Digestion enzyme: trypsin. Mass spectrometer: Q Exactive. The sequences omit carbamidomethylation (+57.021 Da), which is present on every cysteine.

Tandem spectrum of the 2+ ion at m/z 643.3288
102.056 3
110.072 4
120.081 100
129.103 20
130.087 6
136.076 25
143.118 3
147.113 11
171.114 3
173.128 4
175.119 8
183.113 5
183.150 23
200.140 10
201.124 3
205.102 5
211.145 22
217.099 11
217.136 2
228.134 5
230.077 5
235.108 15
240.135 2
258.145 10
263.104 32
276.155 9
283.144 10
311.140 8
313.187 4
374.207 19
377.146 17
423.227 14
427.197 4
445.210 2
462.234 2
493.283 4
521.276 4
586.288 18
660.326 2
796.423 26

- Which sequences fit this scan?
  FDNIPIYFEK - 99%

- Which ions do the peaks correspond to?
  - imm(E), 102.056
- imm(F), 120.081
- y1-18, 129.103
- y1-17, 130.087
- imm(Y), 136.076
- y1, 147.113
- int. IP-28, 183.150
- int. NI-28, 200.140
- int. IP, 211.145
- int. NI, 228.134
- int. DN, 230.077
- a2, 235.108
- y2-18, 258.145
- b2, 263.104
- y2, 276.155
- int. YF-28, 283.144
- int. YF, 311.140
- int. PIY, 374.207
- b3, 377.146
- y3, 423.227
- int. PIYF, 521.276
- y4, 586.288
- y6, 796.423

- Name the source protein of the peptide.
  YbbR-like protein (HMPREF9195_01826, A0AA87NRL3, Treponema medium), residues 227 to 236.

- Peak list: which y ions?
  y1, y2, y3, y4 and y6.

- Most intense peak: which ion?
  Ion imm(F) is the peak at m/z 120.081: the immonium ion of phenylalanine.

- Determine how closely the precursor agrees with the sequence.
  The theoretical value, m/z 643.3268, yields a relative error of +3.1 ppm.